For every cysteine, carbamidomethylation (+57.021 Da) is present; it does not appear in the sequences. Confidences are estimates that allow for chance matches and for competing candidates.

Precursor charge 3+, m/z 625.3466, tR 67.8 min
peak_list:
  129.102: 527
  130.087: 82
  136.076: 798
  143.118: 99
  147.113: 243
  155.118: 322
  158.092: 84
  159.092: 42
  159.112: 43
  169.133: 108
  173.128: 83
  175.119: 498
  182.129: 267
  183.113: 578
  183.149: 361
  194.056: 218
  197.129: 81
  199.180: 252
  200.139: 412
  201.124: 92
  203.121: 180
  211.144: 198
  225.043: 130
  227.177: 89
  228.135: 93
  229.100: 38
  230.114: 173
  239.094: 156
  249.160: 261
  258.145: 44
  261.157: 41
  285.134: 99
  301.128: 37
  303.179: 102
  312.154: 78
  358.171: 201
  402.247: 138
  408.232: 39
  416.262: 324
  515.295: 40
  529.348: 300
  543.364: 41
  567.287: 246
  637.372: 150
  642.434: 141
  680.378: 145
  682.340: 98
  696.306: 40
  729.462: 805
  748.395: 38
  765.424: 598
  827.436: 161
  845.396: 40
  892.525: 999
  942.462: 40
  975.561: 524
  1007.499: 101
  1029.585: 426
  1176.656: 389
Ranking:
  QVTQQIFHYSLIIAGR 0.99
PTMs: none
Theoretical neutral mass: 1873.0210 Da
Mass error: -1.6 ppm
Cleavages seen: 10 of 15
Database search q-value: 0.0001
Neutral mass: 1873.018 Da
Order not fixed by the main ion series: Q1-V2, T3-I6, A14-G15
Ions assigned: y8+ = 892.525, y7+ = 729.462, imm(Y) = 136.076, internal VT-H2O = 183.113, y1+ = 175.119, y9+ = 1029.585, a2+ = 200.139, y10+ = 1176.656, y4+ = 416.262, y5+ = 529.348, internal LI-CO = 199.180, b5-H2O+ = 567.287, internal TQQ = 358.171, internal TQ = 230.114, b7-H2O+ = 827.436, b6-H2O+ = 680.378, y6+ = 642.434, y3+ = 303.179, internal FH = 285.134, b2+ = 228.135, internal VT = 201.124, internal LI = 227.177, y1-NH3+ = 158.092, internal VT-CO = 173.128, b3-NH3+ = 312.154, y9++ = 515.295, internal HY = 301.128

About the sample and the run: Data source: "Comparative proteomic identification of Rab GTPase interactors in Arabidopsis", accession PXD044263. organism=Arabidopsis thaliana. Sample conditions: strain: Col-0; material: roots; treatment: naphthyl acetic acid; dose: 5 µM; time: 3 days after treatment (17 days growth); medium: 0.3x Murashige and Skoog, 1% sucrose, liquid; extract: anti-GFP co-immunoprecipitation of crosslinked microsomes. Peptides were produced with trypsin as the protease. Recorded on Q Exactive.